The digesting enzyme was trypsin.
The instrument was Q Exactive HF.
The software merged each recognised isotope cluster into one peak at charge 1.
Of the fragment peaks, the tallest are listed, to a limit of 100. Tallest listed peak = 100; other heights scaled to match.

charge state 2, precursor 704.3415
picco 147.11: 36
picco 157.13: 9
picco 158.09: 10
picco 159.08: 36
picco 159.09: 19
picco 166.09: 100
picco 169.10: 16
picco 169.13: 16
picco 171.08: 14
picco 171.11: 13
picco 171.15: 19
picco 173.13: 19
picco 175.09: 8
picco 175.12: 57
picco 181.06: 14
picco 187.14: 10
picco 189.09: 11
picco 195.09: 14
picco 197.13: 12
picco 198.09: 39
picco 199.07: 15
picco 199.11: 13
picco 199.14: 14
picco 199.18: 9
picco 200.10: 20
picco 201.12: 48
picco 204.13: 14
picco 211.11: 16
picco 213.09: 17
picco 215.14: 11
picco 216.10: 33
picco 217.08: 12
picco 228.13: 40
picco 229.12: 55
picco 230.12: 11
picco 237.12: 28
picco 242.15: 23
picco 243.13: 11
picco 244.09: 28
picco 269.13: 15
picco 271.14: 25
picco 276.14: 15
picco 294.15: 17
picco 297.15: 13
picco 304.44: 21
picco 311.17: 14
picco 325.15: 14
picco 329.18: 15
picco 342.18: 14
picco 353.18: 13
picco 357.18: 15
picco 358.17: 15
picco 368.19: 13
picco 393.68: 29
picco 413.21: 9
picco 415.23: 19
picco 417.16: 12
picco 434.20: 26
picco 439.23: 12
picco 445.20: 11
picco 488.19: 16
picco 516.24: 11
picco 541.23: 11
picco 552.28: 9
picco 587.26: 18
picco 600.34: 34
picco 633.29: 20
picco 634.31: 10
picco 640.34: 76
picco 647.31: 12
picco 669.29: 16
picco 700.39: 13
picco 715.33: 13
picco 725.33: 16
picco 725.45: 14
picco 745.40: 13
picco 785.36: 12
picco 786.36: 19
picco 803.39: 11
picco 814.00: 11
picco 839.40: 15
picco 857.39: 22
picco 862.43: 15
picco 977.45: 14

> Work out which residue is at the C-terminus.
The residue is phenylalanine (F).

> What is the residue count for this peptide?
Its length is 14 residues.

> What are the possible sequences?
VETDAAQAAVQSAF, 99%

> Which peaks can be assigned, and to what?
{"166.09": "y1", "229.12": "b2", "201.12": "a2", "237.12": "y2", "434.20": "y4-H2O", "271.14": "int AAQ", "242.15": "int AAV", "857.39": "b9", "786.36": "b8", "587.26": "b6", "211.11": "b2-H2O", "839.40": "b9-H2O", "342.18": "int AAQA", "715.33": "b7", "803.39": "y8-H2O", "516.24": "b5", "445.20": "b4"}

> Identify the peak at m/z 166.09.
m/z 166.09 is labelled y1, which refers to the last residue (F), charge 1+.

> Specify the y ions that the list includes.
y1 and y2.